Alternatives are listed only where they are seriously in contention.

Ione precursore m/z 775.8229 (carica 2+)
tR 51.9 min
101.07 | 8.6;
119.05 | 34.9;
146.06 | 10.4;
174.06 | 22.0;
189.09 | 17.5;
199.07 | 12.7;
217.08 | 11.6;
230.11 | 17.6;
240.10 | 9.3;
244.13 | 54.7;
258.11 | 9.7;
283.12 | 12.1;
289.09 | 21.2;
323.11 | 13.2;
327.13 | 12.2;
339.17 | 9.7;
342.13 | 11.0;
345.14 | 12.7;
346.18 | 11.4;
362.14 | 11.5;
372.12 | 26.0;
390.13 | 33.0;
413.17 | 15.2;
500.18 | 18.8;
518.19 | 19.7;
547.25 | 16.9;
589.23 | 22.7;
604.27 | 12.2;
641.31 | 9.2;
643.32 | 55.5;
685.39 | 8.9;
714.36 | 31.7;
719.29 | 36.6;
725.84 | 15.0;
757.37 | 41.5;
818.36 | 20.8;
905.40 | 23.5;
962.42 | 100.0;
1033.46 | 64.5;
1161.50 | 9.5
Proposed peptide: (+42.01)-MDTQAGSVDEENGR (confidence 99%)
PTMs: acetylation on the N-terminus
Molecular formula: C59H95N19O28S
Calculated mass: 1549.6315 Da
Error: -0.1 ppm
Matched intensity: 68%
Neutral mass: 1549.631 Da
Order not fixed by the main ion series: N12-R14
Peak identities: 101.07 imm(Q), 146.06 a1, 174.06 b1, 189.09 internal-DT-CO, 199.07 internal-DT-H2O, 217.08 internal-DT, 230.11 internal-TQ, 244.13 internal-GSV, 289.09 b2, 327.13 internal-DTQ-H2O, 345.14 internal-DTQ, 346.18 y3, 362.14 a3, 372.12 b3-H2O, 390.13 b3, 500.18 b4-H2O, 518.19 b4, 589.23 b5, 604.27 y5, 719.29 y6, 818.36 y7, 905.40 y8, 962.42 y9, 1033.46 y10, 1161.50 y11

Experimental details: The biological material was derived from Homo sapiens. Sample conditions: material: cells; strain: 143B.TK- and its rho0 derivative (mixed); method: SILAC labelling, Q Exactive; silac mix: rho0 cells versus parental 143B.TK- cells. For these spectra the fragmentation method was HCD.